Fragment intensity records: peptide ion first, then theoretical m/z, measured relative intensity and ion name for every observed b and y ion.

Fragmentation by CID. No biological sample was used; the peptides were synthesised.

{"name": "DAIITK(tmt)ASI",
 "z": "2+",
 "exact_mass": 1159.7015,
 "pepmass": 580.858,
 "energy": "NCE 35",
 "mz": [219.134,290.171,300.155,413.239,431.284,436.276,471.795,487.826,514.287,515.311,523.345,647.429,748.477,861.561,871.545,942.582,1029.614],
 "abundance": [5,7,14,14,11,9,25,7,19,100,4,10,26,16,23,15,1],
 "ann": ["y2","y3","b3","b4","y6++","b6++","b7++","y7++","b5","b8++","y8++","y4","y5","y6","b6","b7","b8"]}

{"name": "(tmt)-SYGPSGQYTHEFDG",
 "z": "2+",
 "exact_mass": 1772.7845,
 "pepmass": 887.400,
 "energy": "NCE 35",
 "mz": [317.202,480.266,498.707,537.287,570.733,604.236,654.315,705.284,718.836,721.372,778.393,792.370,849.883,868.347,906.452,1053.427,1069.515,1170.563,1237.512,1294.533,1307.622,1457.597],
 "abundance": [2,4,1,5,1,11,17,21,100,7,14,42,93,4,17,2,23,31,2,2,4,1],
 "ann": ["b1","b2","y8++","b3","y10++","y5","b10++","y6","b11++","b5","b6","b12++","b13++","y7","b7","y9","b8","b9","y11","y12","b10","y13"]}

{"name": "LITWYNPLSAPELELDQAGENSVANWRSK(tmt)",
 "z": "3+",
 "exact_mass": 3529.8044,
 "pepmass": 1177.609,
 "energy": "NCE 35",
 "mz": [376.276,403.248,463.308,495.788,514.302,545.322,588.838,619.409,645.859,677.366,710.381,738.891,774.410,791.409,805.488,838.439,888.461,895.953,919.531,952.495,990.568,1001.545,1017.016,1073.558,1088.578,1089.637,1138.079,1159.615,1186.606,1222.124,1256.667,1265.640,1290.712,1322.182,1370.709,1385.710,1419.754,1427.730,1476.776,1509.262,1534.759,1547.813,1578.275,1602.302,1652.825,1675.871,1790.898,1855.948],
 "abundance": [3,1,2,2,1,2,3,3,2,2,1,3,7,4,2,11,3,6,2,10,6,2,6,9,5,5,6,10,29,36,4,27,3,6,100,2,4,44,4,27,1,2,1,2,4,3,1,1],
 "ann": ["y1","y4++","y2","y6++","b4","y7++","y8++","y3","y9++","b5","y10++","y11++","y12++","b6","y4","y13++","b7","y14++","y5","y15++","y6","b8","y16++","y17++","b9","y7","y18++","b10","y19++","y20++","b11","y21++","y9","y22++","y23++","b12","y10","y24++","y11","y25++","b27++","y12","b28++","y26++","y27++","y13","y14","b16"]}

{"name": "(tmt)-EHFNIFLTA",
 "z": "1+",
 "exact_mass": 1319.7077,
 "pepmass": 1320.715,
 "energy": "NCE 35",
 "mz": [496.272,643.340,757.383,825.451,870.467,962.509,1017.536,1130.620,1231.667],
 "abundance": [7,15,42,2,65,11,75,100,37],
 "ann": ["b2","b3","b4","y7","b5","y8","b6","b7","b8"]}

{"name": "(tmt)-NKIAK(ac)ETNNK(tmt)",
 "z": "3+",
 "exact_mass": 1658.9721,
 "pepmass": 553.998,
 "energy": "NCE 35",
 "mz": [188.642,236.658,245.663,293.200,302.684,328.718,344.213,353.208,376.276,413.771,417.730,472.308,478.292,490.319,502.782,528.816,538.301,585.392,594.843,604.362,642.859,656.429,658.890,705.409,826.535,834.452,955.577,1004.557,1056.625,1075.594],
 "abundance": [3,1,1,27,4,11,2,18,65,73,10,49,83,56,27,100,30,77,15,55,35,41,6,40,24,29,11,8,2,4],
 "ann": ["y1++","b2++","y2++","b3++","y3++","b4++","b1","y4++","y1","b5++","y5++","b2","b6++","y2","y6++","b7++","y7++","b3","y8++","y3","b9++","b4","y9++","y4","b5","y5","b6","y6","b7","y7"]}

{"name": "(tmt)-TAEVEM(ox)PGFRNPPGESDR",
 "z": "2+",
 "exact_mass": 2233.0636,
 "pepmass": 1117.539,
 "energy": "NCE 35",
 "mz": [757.348,759.409,871.390,1030.483,1475.670,1477.731,1857.900],
 "abundance": [60,60,20,100,20,40,20],
 "ann": ["y7","b5","y8","b17++","y13","b11","b15"]}

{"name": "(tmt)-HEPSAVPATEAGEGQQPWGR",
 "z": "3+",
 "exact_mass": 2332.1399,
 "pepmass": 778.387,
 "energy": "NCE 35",
 "mz": [232.140,367.229,376.200,418.220,425.735,474.261,496.272,509.780,515.273,543.260,560.303,624.825,643.331,658.305,660.343,688.854,742.350,751.394,753.375,828.411,845.915,850.462,909.945,957.454,958.471,1014.475,1018.552,1051.511,1080.021,1085.512,1214.555,1248.642,1319.679,1483.692],
 "abundance": [2,2,3,1,4,1,2,2,43,2,2,8,11,1,19,8,14,4,31,15,25,30,100,4,4,13,1,23,4,5,1,1,1,2],
 "ann": ["y2","b1","b5++","y3","b6++","b7++","b2","b8++","y4","y10++","b9++","b10++","y5","y12++","b11++","b12++","y14++","b5","b13++","y7","b15++","b6","b16++","y8","b17++","y9","b8","b18++","b19++","y10","y11","b10","b11","y14"]}

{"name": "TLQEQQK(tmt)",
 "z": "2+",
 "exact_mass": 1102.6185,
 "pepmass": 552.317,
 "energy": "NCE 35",
 "mz": [215.139,343.198,376.276,381.221,445.251,472.240,501.793,504.334,600.299,632.393,728.357,761.435,889.494],
 "abundance": [6,10,65,1,100,19,4,61,24,35,24,42,14],
 "ann": ["b2","b3","y1","y4++","y5++","b4","y6++","y2","b5","y3","b6","y4","y5"]}

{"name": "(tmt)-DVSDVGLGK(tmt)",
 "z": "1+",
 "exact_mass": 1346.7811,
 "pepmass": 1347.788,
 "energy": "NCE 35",
 "mz": [376.276,433.297,444.266,531.298,546.381,603.403,646.325,702.471,745.393,802.414,817.498,904.530,915.498,972.520,1003.599],
 "abundance": [1,12,3,3,7,27,51,74,18,23,11,17,30,17,100],
 "ann": ["y1","y2","b2","b3","y3","y4","b4","y5","b5","b6","y6","y7","b7","b8","y8"]}

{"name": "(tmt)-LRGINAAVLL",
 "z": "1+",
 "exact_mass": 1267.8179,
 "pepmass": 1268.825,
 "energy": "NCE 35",
 "mz": [499.355,556.377,669.461,783.504,854.541,925.578,926.578,1024.646,1137.731],
 "abundance": [23,5,8,31,16,24,32,45,100],
 "ann": ["b2","b3","b4","b5","b6","b7","y9","b8","b9"]}

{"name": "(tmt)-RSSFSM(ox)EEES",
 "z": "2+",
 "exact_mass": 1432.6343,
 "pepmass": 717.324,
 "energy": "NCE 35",
 "mz": [364.135,386.271,471.239,473.303,493.178,535.761,560.335,600.282,640.213,664.803,707.404,794.436,941.471,1048.378,1070.514,1199.556],
 "abundance": [1,5,4,2,2,24,4,47,2,100,5,3,2,1,3,3],
 "ann": ["y3","b1","b6++","b2","y4","b7++","b3","b8++","y5","b9++","b4","b5","b6","y9","b7","b8"]}

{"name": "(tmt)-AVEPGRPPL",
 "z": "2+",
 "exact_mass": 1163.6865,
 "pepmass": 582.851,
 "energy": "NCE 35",
 "mz": [229.155,301.207,326.207,400.276,420.250,468.777,482.309,517.303,529.318,539.330,626.371,636.383,683.393,765.425,839.494,864.494,936.546],
 "abundance": [17,19,46,21,77,2,14,3,100,8,1,82,7,17,34,23,4],
 "ann": ["y2","b1","y3","b2","b6++","b7++","y4","b8++","b3","y5","b4","y6","b5","y7","b6","y8","b7"]}

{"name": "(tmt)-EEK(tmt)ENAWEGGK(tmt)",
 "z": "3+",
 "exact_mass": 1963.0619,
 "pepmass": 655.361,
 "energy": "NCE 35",
 "mz": [359.213,376.276,423.260,433.297,487.782,488.255,490.319,544.803,580.322,619.361,673.361,737.883,738.914,766.393,794.904,803.435,805.441,876.478,990.521,1159.636],
 "abundance": [10,10,5,10,25,25,80,60,80,60,50,100,40,10,15,30,40,15,10,5],
 "ann": ["b1","y1","b3++","y2","b4++","b2","y3","b5++","b6++","y4","b7++","b8++","y9++","b9++","b10++","y10++","y5","y6","y7","b6"]}

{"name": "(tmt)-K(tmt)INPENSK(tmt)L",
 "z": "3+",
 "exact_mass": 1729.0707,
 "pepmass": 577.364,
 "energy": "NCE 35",
 "mz": [294.218,350.760,407.781,410.242,456.308,458.769,489.360,515.790,520.829,587.428,621.366,690.435,700.512,814.555,819.477,916.530,1030.573,1040.651,1143.657],
 "abundance": [9,17,100,2,8,8,8,2,71,7,7,28,4,16,6,26,4,1,2],
 "ann": ["b1++","b2++","b3++","y5++","b4++","y6++","y2","y7++","b5++","b1","b7++","y4","b2","b3","y5","y6","y7","b5","y8"]}